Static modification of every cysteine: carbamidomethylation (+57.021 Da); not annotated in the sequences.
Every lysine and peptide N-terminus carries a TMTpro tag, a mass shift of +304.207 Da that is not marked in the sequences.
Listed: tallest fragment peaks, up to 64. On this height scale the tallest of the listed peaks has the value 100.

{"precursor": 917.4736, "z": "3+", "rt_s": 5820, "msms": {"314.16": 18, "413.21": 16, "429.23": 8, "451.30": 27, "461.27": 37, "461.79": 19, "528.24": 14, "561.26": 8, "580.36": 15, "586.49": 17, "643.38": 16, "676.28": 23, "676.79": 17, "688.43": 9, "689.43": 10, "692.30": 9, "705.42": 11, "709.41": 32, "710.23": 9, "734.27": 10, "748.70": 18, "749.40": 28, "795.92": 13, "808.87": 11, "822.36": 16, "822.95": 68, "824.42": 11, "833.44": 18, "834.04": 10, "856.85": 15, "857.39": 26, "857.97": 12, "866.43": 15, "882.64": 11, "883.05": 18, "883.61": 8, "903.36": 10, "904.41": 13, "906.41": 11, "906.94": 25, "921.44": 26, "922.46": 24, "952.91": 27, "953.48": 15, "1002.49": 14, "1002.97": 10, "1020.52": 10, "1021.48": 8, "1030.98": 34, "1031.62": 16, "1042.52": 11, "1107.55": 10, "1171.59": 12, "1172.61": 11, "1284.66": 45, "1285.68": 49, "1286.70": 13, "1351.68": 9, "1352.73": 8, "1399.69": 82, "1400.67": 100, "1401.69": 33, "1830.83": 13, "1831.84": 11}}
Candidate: TWISSYEIDPFSVPDEEK
Probability correct: 0.99
Elemental formula: C114[13C]14H190N22[15N]4O40
Calculated monoisotopic mass: 2749.3984 Da
Precursor error: +0.2 ppm
Bonds covered: 12 of 17
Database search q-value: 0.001
Source protein: TldD family protein, Actinobacterial subgroup (KY5_1721, A0A291Q4W2)
Protein positions: 125-142
Organism: Streptomyces formicae
Measured neutral mass: 2749.399 Da
What each peak is:
m/z 451.30: y(1) +K
m/z 580.36: y(2) +E
m/z 709.41: y(3) +E
m/z 824.42: y(4) +D
m/z 921.44: y(5) +P
m/z 461.27: y(5) 2+
m/z 1020.52: y(6) +V
m/z 1107.55: y(7) +S
m/z 1351.68: y(9) +PF
m/z 676.28: y(9) 2+
m/z 734.27: y(10) 2+ +D
m/z 705.42: b(3) +TWI
m/z 1042.52: b(6) +SSY
m/z 1171.59: b(7) +E
m/z 1284.66: b(8) +I
m/z 1399.69: b(9) +D
m/z 822.36: b(11) 2+ +PF
m/z 866.43: b(12) 2+ +S
m/z 903.36: y(5)-H2O
m/z 904.41: y(5)-NH3
m/z 1002.49: y(6)-H2O
m/z 906.41: b(13)-H2O 2+
m/z 710.23: y(3) 13C
m/z 1352.73: y(9) 13C

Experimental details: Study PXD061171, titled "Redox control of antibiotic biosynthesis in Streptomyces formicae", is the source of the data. The sample under study is from Streptomyces formicae. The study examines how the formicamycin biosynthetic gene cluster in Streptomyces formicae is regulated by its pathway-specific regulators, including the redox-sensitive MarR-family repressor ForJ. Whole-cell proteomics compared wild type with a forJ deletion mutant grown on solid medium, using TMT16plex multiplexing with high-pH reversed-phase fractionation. Experimental condition: material: whole-cell biomass; medium: SFM agar; time: 5 days growth. Proteolytic enzyme: trypsin. MS instrument: Orbitrap Eclipse | fragmentation: CID. The fragment scans are low resolution (about ±0.5 m/z).